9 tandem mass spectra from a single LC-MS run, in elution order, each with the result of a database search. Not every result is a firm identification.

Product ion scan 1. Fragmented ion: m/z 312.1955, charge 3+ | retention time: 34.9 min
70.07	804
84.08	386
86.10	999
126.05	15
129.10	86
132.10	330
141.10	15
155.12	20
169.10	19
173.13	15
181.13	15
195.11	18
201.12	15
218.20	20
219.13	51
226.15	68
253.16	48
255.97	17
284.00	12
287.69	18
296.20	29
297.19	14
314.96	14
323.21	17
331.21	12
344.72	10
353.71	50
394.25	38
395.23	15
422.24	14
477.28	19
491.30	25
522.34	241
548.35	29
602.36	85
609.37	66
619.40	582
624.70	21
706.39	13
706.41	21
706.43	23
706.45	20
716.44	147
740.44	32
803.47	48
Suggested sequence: KPKAPPPSL
Chance of being right: 80%
Annotation:
imm. L/I 86.10
imm. P 70.07
b6 619.40
imm. K-NH3 84.08
y1 132.10
b5 522.34
b7 716.44
b6-NH3 602.36
b2 226.15
y2 219.13
b5-NH3++ 253.16
b8 803.47
PKAP internal 394.25
PKAPP internal 491.30
AP internal 169.10
PP internal 195.11
y2-H2O 201.12
AP-CO internal 141.10
y4-H2O 395.23
PKA internal 297.19

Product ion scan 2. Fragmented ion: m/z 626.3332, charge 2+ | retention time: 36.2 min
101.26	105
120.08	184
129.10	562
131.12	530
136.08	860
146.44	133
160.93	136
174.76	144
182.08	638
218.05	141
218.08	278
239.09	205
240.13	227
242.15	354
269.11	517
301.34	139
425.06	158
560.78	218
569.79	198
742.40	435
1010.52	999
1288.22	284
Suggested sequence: unknown

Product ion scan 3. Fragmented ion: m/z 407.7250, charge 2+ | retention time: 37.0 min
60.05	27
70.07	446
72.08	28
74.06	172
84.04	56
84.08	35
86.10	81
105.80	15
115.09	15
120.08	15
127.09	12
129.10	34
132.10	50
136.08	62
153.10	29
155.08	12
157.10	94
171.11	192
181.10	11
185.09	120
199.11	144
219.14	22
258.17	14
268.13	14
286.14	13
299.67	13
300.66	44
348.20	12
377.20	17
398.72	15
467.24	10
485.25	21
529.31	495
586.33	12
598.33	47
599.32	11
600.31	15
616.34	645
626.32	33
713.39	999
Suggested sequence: TPSPRGSL
Chance of being right: 80%
Next best: TPSSGRPL (prob. 10%)
Different peptides fit this precursor.
Annotation (best match):
y7 713.39
y6 616.34
y5 529.31
imm. P 70.07
a2 171.11
a1 74.06
b2 199.11
PS internal 185.09
PS-CO internal 157.10
imm. L/I 86.10
y1 132.10
y6-H2O 598.33
imm. S 60.05
y2 219.14
precursor-H2O++ 398.72
b3-H2O 268.13
b3 286.14
y6-H2O++ 299.67
y7-H2O++ 348.20
y6-NH3 599.32
b2-H2O 181.10

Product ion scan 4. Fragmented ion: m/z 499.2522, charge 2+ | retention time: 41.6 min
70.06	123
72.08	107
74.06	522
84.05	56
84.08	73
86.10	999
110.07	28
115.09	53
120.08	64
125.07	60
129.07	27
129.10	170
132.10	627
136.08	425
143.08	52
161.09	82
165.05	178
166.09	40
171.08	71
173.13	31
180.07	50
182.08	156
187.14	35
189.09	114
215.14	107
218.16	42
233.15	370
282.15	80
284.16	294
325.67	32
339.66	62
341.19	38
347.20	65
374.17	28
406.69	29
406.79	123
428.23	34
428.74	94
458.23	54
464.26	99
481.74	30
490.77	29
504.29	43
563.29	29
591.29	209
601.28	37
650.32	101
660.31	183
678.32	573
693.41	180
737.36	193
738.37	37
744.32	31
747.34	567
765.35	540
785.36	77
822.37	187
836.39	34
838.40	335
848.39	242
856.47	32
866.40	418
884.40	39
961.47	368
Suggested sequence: SPRSYSSTL
Chance of being right: 95%
Molecular formula: C42H68N12O16
Precursor mass error: +2.2 ppm
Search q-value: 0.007
Protein: Sorbin and SH3 domain-containing protein 2 (SORBS2, O94875)
Protein's organism: Homo sapiens
Annotation:
imm. L/I 86.10
y1 132.10
b6 678.32
b7-H2O 747.34
b7 765.35
imm. T 74.06
imm. Y 136.08
b8 866.40
y2 233.15
a8 838.40
b8-H2O 848.39
b5 591.29
a7 737.36
b6-H2O 660.31
imm. P 70.06
ST internal 189.09
y2-H2O 215.14
a6 650.32
ST-CO internal 161.09
ST-H2O internal 171.08
b6++ 339.66
b3 341.19
b4 428.23
b7-H2O++ 374.17

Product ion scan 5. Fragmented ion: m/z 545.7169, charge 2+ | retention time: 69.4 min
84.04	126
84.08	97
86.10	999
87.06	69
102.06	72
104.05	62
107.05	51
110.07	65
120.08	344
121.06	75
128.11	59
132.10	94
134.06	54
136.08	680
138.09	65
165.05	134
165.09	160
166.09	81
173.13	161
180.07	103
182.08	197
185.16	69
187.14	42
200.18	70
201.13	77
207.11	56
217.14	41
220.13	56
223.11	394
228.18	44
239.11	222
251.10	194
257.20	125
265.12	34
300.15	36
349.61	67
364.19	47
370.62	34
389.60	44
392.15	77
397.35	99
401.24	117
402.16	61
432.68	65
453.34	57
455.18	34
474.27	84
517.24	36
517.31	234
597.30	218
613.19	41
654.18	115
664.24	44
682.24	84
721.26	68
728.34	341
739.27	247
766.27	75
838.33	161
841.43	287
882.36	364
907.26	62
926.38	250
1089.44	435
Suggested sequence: not identified

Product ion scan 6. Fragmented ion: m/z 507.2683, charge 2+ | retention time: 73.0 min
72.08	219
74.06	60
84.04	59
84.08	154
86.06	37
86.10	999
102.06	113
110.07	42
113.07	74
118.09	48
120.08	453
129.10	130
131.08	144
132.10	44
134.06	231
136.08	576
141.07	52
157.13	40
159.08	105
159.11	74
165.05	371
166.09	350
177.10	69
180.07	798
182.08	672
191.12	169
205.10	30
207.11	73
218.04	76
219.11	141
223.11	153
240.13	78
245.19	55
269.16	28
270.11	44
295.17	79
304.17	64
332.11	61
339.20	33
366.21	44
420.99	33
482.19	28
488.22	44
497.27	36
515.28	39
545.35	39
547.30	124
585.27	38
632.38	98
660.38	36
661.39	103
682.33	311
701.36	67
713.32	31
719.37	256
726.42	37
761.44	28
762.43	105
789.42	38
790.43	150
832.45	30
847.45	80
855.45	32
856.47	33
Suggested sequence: GTEKVGFLY
Chance of being right: 90%
Molecular formula: C48H72N10O14
Precursor mass error: -0.9 ppm
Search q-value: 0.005
Protein: Arf-GAP with SH3 domain, ANK repeat and PH domain-containing protein 3 (ASAP3, Q8TDY4)
Protein's organism: Homo sapiens
Annotation:
imm. L/I 86.10
y1 182.08
imm. Y 136.08
imm. F 120.08
b7 719.37
imm. V 72.08
imm. K-NH3 84.08
a2 131.08
imm. E 102.06
b2 159.08
y2 295.17
GF-CO internal 177.10
b7-H2O 701.36
VGF internal 304.17
imm. T 74.06
imm. E-H2O 84.04
b2-H2O 141.07
b3-H2O 270.11
b5 515.28
y6 726.42
b5-H2O 497.27
y7 855.45
GF internal 205.10
b8 832.45

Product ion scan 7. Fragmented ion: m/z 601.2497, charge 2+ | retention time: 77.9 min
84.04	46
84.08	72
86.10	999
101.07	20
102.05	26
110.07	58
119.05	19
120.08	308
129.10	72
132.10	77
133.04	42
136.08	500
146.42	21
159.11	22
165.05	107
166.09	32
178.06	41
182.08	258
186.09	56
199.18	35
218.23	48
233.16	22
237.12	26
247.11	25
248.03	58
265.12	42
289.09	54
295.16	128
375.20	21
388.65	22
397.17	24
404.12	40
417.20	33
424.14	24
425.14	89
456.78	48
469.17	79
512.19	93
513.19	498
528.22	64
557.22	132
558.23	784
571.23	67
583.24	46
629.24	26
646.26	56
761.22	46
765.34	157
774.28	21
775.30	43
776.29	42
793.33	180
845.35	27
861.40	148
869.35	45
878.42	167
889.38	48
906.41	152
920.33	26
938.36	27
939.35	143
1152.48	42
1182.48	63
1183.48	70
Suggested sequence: unknown

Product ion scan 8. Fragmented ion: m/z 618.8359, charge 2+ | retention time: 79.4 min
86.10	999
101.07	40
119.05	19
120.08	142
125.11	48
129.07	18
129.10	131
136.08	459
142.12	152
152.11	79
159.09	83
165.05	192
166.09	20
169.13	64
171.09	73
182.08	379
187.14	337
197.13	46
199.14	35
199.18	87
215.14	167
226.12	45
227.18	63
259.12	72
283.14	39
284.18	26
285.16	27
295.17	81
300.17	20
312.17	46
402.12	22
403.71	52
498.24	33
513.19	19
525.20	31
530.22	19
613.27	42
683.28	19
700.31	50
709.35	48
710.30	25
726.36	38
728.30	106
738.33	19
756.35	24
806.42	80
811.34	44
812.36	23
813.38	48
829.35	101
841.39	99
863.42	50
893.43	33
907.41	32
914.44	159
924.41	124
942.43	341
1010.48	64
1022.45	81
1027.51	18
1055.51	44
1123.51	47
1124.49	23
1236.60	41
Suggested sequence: LLFGPPGTGKSY
Chance of being right: 80%
Annotation:
imm. L/I 86.10
imm. Y 136.08
y1 182.08
imm. F 120.08
a2 199.18
y8 806.42
y10 1010.48
b2 227.18
y8++ 403.71
y9 863.42
y7 709.35

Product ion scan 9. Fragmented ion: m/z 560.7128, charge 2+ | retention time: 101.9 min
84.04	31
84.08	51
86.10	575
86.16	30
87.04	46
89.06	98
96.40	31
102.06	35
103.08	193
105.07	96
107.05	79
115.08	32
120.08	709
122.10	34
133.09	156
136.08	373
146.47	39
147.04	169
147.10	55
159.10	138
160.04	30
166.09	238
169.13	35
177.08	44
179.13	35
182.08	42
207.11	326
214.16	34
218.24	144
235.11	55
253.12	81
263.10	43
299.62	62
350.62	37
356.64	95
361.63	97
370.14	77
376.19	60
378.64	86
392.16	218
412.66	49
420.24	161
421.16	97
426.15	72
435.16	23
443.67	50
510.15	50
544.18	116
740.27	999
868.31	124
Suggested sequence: unknown

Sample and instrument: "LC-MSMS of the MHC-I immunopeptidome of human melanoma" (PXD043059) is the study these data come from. Sample species: Homo sapiens. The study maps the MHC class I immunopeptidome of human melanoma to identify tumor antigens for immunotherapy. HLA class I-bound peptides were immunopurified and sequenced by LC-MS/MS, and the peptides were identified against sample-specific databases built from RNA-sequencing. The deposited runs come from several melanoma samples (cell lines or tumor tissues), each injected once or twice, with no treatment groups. Conditions of this sample: extract: MHC class I immunoprecipitated peptides. Enzyme field: none; sample not digested. The measurements were made on orbitrap.